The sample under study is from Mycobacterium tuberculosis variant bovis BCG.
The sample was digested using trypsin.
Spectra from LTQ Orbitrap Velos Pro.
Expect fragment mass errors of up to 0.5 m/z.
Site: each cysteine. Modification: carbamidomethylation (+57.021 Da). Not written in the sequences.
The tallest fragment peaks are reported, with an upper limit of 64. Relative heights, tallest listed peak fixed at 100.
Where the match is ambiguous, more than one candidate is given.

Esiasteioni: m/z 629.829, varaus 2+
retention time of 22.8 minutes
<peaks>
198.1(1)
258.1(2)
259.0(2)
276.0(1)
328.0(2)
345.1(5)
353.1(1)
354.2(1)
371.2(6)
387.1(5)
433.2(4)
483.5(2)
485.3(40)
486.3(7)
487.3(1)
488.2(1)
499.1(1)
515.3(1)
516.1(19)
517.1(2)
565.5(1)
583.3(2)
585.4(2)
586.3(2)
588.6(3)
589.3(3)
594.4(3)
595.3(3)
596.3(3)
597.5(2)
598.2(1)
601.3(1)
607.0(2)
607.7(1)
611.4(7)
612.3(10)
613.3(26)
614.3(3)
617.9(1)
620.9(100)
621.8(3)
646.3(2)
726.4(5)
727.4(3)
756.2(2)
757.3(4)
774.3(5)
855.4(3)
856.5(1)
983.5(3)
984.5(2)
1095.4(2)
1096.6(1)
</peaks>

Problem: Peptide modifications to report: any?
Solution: Yes: oxidation on M2.

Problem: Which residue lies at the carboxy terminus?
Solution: That is lysine (K).

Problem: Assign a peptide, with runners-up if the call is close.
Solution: QM[Oxidation]QELQPQIK, confident

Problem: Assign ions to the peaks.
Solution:
ion	m/z
p-H2O++	620.9
y4	485.3
y5	613.3
b4-NH3	516.1
y4 M+1	486.3
y3-NH3	371.2
y6	726.4
b3-NH3	387.1
b6	774.3
b6-NH3	757.3
y8	983.5
y5-NH3	596.3
y7	855.4
y5-H2O	595.3
y6 M+1	727.4
y5 M+1	614.3
b4-NH3 M+1	517.1
b6-H2O	756.2
b2-NH3	259.0
b2-H2O	258.1
y8 M+1	984.5
y7 M+1	856.5

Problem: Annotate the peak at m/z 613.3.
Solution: The ion observed at m/z 613.3 is y5. It represents the last 5 residues (QPQIK), charge 1+.